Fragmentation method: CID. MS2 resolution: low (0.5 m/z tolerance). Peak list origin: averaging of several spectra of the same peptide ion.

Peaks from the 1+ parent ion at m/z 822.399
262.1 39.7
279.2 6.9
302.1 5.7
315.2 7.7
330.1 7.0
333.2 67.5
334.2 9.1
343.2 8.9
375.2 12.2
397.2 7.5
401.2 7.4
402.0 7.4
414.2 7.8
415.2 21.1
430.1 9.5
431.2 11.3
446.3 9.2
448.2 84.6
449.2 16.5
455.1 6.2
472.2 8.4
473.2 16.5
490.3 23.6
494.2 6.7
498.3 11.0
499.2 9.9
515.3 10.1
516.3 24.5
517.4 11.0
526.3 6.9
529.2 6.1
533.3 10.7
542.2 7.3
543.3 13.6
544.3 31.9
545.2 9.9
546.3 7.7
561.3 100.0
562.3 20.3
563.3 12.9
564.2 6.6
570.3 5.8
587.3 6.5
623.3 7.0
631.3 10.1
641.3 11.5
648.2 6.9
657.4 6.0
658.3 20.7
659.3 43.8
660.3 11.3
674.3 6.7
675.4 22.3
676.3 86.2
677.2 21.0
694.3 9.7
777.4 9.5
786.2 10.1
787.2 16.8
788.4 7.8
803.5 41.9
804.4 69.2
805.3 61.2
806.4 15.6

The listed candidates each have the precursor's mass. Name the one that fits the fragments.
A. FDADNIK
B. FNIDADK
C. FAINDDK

Answer: B
The b and y ions that match come to 5 for A, 8 for B and 5 for C.

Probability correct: 0.99
Assigned peaks:
333.2  y3
448.2  y4
675.4  y6
375.2  b3
490.3  b4
676.3  b6
431.2  y4-17
544.3  y5-17
472.2  b4-18
658.3  b6-18
659.3  b6-17
533.3  a5
262.1  y2 or b2
543.3  b5-18 or y5-18
561.3  y5 or b5
804.4  precursor-18
449.2  y4 13C
545.2  y5-17 13C
660.3  b6-17 13C
677.2  b6 13C